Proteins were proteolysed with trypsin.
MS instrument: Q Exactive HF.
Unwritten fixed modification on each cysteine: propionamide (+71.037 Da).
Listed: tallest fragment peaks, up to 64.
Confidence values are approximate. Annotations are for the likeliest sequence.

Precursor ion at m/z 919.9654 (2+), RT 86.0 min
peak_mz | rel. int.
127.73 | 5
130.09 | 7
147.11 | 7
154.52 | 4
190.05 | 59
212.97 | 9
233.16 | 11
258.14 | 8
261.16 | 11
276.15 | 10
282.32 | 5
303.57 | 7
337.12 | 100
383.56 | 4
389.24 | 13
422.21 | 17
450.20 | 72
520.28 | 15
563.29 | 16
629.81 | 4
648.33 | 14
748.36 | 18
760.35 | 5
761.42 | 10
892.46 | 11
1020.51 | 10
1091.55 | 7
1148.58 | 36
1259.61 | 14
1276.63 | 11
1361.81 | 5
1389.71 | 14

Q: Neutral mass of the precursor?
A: Take the m/z, subtract 1.00728, multiply what remains by 2, and you get 1837.916 Da.

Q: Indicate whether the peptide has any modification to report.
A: Yes. To report: acetylation on the N-terminus and oxidation on M1.

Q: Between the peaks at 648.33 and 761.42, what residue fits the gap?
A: The spacing comes out at 113.09. That corresponds to leucine or isoleucine (L/I), residue mass 113.08.

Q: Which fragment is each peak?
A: 147.11 [y1 +K], 276.15 [y2 +E], 389.24 [y3 +L], 520.28 [y4 +M], 648.33 [y5 +Q], 761.42 [y6 +L], 892.46 [y7 +M], 1020.51 [y8 +Q], 1091.55 [y9 +A], 1148.58 [y10 +G], 1276.63 [y11 +Q], 1389.71 [y12 +L], 190.05 [b1 +[Acetyl]-M[Oxidation]], 337.12 [b2 +F], 450.20 [b3 +L], 563.29 [b4 +L], 748.36 [b6 +QG], 130.09 [y1-NH3], 258.14 [y2-H2O], 1259.61 [y11-NH3], 629.81 [y11-H2O++], 422.21 [a3], 233.16 [int(FL-CO)], 261.16 [int(FL)]

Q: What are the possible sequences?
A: [Acetyl]-M[Oxidation]FLLQGAQMLQMLEK
Confidence: 99%

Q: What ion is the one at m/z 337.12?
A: m/z 337.12 corresponds to b2, i.e. the first 2 residues (MF), charge 1+.